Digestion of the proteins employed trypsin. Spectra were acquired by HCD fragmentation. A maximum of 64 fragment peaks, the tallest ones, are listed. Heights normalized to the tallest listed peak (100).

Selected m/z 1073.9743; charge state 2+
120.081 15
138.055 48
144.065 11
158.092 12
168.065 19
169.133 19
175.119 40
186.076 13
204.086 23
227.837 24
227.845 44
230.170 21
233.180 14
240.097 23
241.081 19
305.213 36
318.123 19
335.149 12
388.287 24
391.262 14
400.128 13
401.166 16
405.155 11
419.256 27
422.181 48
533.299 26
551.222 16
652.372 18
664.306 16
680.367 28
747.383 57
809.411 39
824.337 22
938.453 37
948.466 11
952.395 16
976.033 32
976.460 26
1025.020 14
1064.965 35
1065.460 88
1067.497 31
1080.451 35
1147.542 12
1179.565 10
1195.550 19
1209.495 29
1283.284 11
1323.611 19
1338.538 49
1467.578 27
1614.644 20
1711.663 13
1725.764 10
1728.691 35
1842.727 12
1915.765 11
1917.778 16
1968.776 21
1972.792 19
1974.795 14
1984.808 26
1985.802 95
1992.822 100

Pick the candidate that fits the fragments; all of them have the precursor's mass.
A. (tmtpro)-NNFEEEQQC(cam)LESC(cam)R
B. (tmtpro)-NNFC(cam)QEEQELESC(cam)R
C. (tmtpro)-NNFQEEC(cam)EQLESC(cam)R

Answer: A

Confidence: firm
Fragment assignments: prec-NH3++ 1065.460, y10+ 1338.538, y3+ 422.181, y1+ 175.119, b4+ 809.411, b5+ 938.453, intact tag 305.213, y8+ 1080.451, y13+ 1728.691, prec-H2O++ 1064.965, b6+ 1067.497, y9+ 1209.495, b3+ 680.367, y11+ 1467.578, b1+ 419.256, b2+ 533.299, y6+ 824.337, y12+ 1614.644, b7+ 1195.550, y2-NH3+ 318.123, b8+ 1323.611, a3+ 652.372, y5+ 664.306, y4+ 551.222, y7+ 952.395, imm F 120.081, a1+ 391.262, y13-NH3+ 1711.663, y1-NH3+ 158.092, y2+ 335.149, y3-NH3+ 405.155, b11+ 1725.764